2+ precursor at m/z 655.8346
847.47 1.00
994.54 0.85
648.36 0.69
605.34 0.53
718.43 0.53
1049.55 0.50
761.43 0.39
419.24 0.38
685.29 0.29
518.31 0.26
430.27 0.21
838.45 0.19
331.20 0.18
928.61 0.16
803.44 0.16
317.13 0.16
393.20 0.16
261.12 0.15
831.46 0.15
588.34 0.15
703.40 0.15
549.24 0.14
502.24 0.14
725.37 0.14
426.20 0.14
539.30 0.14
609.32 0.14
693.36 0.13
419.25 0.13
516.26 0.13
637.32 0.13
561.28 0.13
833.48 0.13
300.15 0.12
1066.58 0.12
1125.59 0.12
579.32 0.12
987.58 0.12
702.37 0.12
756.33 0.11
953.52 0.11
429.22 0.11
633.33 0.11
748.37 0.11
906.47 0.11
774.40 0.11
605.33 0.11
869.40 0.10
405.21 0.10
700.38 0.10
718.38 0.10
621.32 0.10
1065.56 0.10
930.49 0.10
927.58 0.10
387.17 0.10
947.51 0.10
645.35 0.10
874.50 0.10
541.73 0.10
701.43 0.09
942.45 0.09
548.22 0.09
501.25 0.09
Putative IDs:
1) ANMFELSVPFR	0.99
Calculated mass: 1309.6489 Da; Backbone bonds with an ion: 6 of 10; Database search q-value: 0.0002
Fragment assignments: 847.47: y7+ | 994.54: y8+ | 605.34: y5+ | 718.43: y6+ | 419.24: y3+ | 518.31: y4+ | 317.13: b3+

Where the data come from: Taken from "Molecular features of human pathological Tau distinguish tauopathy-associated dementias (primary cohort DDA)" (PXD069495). Source organism: Homo sapiens. Sample conditions: material: cerebral cortex; clinical group: Alzheimer disease; extract: sarkosyl-insoluble fraction. Proteolytic enzyme: trypsin. These spectra were measured on timsTOF Pro.